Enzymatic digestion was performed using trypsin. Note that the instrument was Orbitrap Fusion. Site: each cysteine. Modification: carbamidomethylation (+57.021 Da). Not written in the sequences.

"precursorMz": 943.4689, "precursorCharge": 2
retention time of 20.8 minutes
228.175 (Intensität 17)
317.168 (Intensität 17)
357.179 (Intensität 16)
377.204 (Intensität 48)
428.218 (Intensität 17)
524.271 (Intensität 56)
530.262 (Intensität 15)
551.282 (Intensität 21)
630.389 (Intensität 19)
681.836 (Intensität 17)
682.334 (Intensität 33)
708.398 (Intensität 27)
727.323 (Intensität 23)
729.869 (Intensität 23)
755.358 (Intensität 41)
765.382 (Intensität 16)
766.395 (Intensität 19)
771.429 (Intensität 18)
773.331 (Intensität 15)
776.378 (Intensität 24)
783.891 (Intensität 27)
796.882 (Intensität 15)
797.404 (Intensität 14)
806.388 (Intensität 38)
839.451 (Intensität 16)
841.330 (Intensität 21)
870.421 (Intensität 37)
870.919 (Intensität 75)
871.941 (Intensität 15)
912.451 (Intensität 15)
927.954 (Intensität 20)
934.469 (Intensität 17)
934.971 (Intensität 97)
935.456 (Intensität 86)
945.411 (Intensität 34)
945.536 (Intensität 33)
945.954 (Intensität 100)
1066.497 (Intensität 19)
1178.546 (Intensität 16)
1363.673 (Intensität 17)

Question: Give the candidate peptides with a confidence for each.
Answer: NIEAVHRDQDLAFTEK, 99%

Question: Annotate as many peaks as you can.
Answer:
357.179  b(3)
377.204  y(3)
428.218  b(4)
524.271  y(4)
681.836  b(12)(2+)
708.398  y(6)
729.869  y(12)(2+)
765.382  y(13)(2+)
796.882  b(14)-H2O(2+)
806.388  y(7)-NH3
870.421  b(15)(2+)
870.919  b(15)(2+) M+1
934.469  parent-H2O(2+)
934.971  parent-NH3(2+)
935.456  b(8)
1066.497  y(9)
1178.546  b(10)

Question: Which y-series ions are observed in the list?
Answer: y3, y4, y6, y9, y12 and y13.

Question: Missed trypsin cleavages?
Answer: The sequence shows 1: after R7.

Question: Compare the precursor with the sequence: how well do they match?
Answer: That is an error of -5.2 ppm, since the calculated m/z is 943.4738.